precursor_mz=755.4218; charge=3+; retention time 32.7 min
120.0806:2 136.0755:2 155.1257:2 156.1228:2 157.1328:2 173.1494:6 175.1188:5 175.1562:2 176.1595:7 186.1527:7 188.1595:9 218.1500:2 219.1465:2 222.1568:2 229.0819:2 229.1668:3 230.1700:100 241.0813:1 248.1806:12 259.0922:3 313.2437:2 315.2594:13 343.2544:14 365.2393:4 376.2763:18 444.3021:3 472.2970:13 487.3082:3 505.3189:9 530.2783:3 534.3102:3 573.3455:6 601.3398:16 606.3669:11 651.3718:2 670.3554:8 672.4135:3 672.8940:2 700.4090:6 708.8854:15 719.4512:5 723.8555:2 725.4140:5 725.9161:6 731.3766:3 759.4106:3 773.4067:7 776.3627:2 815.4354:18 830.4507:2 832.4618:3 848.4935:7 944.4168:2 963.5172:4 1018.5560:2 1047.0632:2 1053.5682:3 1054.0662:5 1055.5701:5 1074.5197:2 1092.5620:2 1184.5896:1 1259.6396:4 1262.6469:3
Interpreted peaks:
- 376.2763: y1 +K(tmt)
- 505.3189: y2 +E
- 606.3669: y3 +T
- 719.4512: y4 +I
- 848.4935: y5 +E
- 963.5172: y6 +D
- 1092.5620: y7 +E
- 725.4140: y8²⁺ +K(tmt)
- 832.4618: y10²⁺ +VD
- 343.2544: b1 +(tmt)-I
- 472.2970: b2 +E
- 601.3398: b3 +E
- 700.4090: b4 +V
- 815.4354: b5 +D
- 651.3718: b7²⁺ +K(tmt)E
- 708.8854: b8²⁺ +D
- 773.4067: b9²⁺ +E
- 487.3082: y2-H2O
- 315.2594: a1
- 444.3021: a2
- 573.3455: a3
- 672.4135: a4
- 241.0813: int. EE-H2O
- 259.0922: int. EE
- 731.3766: int. K(tmt)EDE
- 230.1700: cleaved tag
- 725.9161: y8²⁺+i
Sequence: (tmt)-IEEVDK(tmt)EDEITEK(tmt)
Match confidence: secure
PTMs: a TMT 6/10/11-plex tag on the N-terminus, a TMT 6/10/11-plex tag on K6 and a TMT 6/10/11-plex tag on K13
Formula: C90[13C]12H169N18[15N]3O35
Theoretical neutral mass: 2263.2404 Da
Precursor error: +1.4 ppm
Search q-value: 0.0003
From protein: Nucleolar protein 58 (Nop58, Q9QZ86)
Precursor neutral mass: 2263.244 Da
Stretches of unproven order: none

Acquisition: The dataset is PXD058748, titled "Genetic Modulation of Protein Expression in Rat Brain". Sample organism: Rattus norvegicus. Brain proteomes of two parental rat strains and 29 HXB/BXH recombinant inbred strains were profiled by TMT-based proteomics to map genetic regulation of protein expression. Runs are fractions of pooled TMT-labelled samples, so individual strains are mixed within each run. Sample details: material: whole brain. The protein sample was treated with trypsin for digestion. Data were collected with HCD fragmentation on Orbitrap Fusion.